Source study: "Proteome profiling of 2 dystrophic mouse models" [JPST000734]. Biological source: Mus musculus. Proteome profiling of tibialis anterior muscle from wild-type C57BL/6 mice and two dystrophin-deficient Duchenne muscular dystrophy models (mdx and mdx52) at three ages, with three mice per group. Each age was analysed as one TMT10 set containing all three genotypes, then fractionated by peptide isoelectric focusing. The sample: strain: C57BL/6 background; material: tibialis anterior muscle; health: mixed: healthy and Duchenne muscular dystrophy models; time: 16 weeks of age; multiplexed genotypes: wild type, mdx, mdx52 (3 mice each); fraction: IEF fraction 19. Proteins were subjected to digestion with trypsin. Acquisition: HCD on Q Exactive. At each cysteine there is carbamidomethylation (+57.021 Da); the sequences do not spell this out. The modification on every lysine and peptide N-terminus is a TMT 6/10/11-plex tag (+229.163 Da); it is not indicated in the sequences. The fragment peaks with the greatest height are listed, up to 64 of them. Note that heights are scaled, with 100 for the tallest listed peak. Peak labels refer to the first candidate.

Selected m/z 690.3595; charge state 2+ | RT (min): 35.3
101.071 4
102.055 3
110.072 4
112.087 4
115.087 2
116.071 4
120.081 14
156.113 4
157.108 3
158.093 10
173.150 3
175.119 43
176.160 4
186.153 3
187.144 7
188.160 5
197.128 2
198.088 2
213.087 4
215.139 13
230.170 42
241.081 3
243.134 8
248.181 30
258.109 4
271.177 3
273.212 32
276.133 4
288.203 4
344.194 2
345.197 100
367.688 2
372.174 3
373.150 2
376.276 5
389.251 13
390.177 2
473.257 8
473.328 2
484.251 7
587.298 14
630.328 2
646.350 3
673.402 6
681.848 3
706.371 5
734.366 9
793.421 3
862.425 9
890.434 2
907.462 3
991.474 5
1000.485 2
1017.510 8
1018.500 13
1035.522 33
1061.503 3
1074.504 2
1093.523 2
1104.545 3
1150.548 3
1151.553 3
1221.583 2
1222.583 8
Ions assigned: y1 +R at 175.119, y2 +L at 288.203, y3 +T at 389.251, y5 +QE at 646.350, y6 +F at 793.421, y7 +N at 907.462, y8 +Q at 1035.522, b1 +N(deam) at 345.197, b2 +Q at 473.257, b3 +N at 587.298, b4 +F at 734.366, b5 +Q at 862.425, b6 +E at 991.474, y1-H2O at 157.108, y1-NH3 at 158.093, y2-NH3 at 271.177, y7-NH3 at 890.434, y8-H2O at 1017.510, y8-NH3 at 1018.500, b7-H2O at 1074.504, a4 at 706.371, precursor-NH3²⁺ at 681.848, int. TL-CO at 187.144, int. TL-H2O at 197.128, int. TL at 215.139, int. QE at 258.109, int. FQ at 276.133, int. QNF at 390.177, imm. Q at 101.071, imm. E at 102.055, imm. R-NH3 at 112.087, imm. F at 120.081, tag ion at 230.170
Candidate: N(deam)QNFQETLR - very strong
PTMs: deamidation on N1 | Chemical formula: C56[13C]4H95N16[15N]O20 | Mass error: +0.0 ppm | Explained intensity: 70% | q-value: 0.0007 | Order not fixed by the main ion series: none